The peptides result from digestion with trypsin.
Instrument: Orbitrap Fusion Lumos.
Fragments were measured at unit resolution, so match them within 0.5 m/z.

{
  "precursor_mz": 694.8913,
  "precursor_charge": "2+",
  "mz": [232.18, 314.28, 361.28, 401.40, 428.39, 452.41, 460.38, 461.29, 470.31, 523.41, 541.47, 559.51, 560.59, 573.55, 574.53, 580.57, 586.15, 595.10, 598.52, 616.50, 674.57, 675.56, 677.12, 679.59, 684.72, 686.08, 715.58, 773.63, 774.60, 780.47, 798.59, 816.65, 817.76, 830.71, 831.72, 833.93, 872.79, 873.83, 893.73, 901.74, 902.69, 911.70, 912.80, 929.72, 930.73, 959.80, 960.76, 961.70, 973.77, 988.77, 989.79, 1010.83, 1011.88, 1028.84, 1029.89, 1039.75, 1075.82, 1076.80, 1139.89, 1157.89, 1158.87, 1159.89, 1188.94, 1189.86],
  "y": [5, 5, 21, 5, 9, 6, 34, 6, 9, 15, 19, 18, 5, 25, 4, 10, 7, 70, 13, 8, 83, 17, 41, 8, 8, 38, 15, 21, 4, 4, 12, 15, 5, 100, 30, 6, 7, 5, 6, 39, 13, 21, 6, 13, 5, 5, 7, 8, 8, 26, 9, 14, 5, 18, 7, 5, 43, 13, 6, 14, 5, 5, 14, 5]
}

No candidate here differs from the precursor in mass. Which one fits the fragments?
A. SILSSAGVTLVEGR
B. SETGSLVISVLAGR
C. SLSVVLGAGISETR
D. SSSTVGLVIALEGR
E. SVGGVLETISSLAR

Pick A, SILSSAGVTLVEGR. b and y ions matched in the spectrum: 21 for A, 5 for B, 3 for C, 4 for D and 2 for E.

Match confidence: 99%
Peak identities: 830.71 is y8; 674.57 is y6; 595.10 is y12(2+); 1075.82 is y11; 901.74 is y9; 686.08 is precursor-18(2+); 460.38 is y4; 831.72 is y8 isotope; 988.77 is y10; 573.55 is y5; 361.28 is y3; 911.70 is b10-18; 773.63 is y7; 541.47 is b6-18; 1028.84 is b11; 559.51 is b6; 675.56 is y6 isotope; 715.58 is b8; 816.65 is b9; 1157.89 is b12; 1010.83 is b11-18; 1188.94 is y12; 1076.80 is y11 isotope; 598.52 is b7-18; 902.69 is y9 isotope; 929.72 is b10; 798.59 is b9-18; 989.79 is y10 isotope; 470.31 is b5-18; 616.50 is b7; 1029.89 is b11 isotope; 586.15 is y12-18(2+); 912.80 is b10-18 isotope; 1139.89 is b12-18; 461.29 is y4 isotope; 401.40 is b4; 817.76 is b9 isotope; 1011.88 is b11-18 isotope; 1158.87 is b12 isotope; 314.28 is b3; 930.73 is b10 isotope; 1189.86 is y12 isotope; 560.59 is b6 isotope; 774.60 is y7 isotope; 574.53 is y5 isotope